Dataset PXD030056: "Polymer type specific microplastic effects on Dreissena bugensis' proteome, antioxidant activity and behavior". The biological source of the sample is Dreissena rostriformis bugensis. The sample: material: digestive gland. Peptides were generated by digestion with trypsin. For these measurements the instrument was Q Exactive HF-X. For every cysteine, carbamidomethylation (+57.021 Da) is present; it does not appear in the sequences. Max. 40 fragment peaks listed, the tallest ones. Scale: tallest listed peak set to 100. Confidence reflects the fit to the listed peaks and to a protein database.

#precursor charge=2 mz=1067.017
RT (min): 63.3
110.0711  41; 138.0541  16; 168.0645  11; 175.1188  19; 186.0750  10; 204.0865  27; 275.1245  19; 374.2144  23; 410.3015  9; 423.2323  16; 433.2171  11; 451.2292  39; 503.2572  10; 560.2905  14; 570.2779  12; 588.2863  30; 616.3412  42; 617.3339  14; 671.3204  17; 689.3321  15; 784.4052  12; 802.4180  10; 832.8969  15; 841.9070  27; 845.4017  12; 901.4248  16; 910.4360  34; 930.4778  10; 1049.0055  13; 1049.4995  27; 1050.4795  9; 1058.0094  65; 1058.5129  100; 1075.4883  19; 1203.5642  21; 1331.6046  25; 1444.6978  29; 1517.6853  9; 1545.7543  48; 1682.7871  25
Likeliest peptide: EAIHHTLQQTENDLEAQR
How sure: 0.99
Chemical formula: C88H141N29O33 | Matched intensity: 85% | From protein: Tektin (DPMN_082894, A0A9D3Y8C2) | Observed mass: 2132.019 Da | Residues the ladder does not order: E1-I3, T10-E11, N12-D13, A16-Q17
Marked peaks: 110.0711 (H immonium), 175.1188 (y1), 275.1245 (int. HH), 374.2144 (y3), 423.2323 (a4), 433.2171 (b4-H2O), 451.2292 (b4), 503.2572 (y4), 560.2905 (a5), 570.2779 (b5-H2O), 588.2863 (b5), 616.3412 (y5), 671.3204 (b6-H2O), 689.3321 (b6), 784.4052 (b7-H2O), 802.4180 (b7), 832.8969 (y14-H2O++), 841.9070 (y14++), 845.4017 (y7), 901.4248 (y15-H2O++), 910.4360 (y15++), 930.4778 (b8), 1058.0094 (p-H2O++), 1058.5129 (p-NH3++), 1075.4883 (y9), 1203.5642 (y10), 1331.6046 (y11), 1444.6978 (y12), 1517.6853 (b13), 1545.7543 (y13), 1682.7871 (y14)